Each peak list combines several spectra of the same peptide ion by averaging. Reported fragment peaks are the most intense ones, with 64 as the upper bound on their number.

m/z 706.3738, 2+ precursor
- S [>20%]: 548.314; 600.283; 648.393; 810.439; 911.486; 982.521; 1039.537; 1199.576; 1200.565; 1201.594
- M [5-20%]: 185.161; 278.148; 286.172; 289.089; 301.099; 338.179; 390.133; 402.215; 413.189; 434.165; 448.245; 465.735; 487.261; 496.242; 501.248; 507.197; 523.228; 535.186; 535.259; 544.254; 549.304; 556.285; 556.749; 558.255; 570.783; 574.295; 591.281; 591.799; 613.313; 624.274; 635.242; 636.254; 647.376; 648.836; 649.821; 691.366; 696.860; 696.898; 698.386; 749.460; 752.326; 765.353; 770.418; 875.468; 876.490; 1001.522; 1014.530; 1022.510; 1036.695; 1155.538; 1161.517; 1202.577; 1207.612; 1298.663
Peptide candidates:
1. IVC(cam)GATYVPIYR (prob. 99%)
Mods: carbamidomethylation on C3; Calculated mass: 1410.7330 Da; Share of listed intensity explained: 60%
Annotation: 185.161 is a2, 289.089 is int(C(cam)GA), 338.179 is y2, 390.133 is int(C(cam)GAT), 501.248 is b5, 548.314 is y4, 591.281 is y10-H2O++, 600.283 is y10++, 647.376 is y5, 649.821 is y11++, 765.353 is b7, 810.439 is y6, 911.486 is y7, 982.521 is y8, 1022.510 is y9-NH3, 1039.537 is y9, 1199.576 is y10, 1200.565 is y10 M+1, 1298.663 is y11

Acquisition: Source species: Zea mays. Fragmentation technique: CID.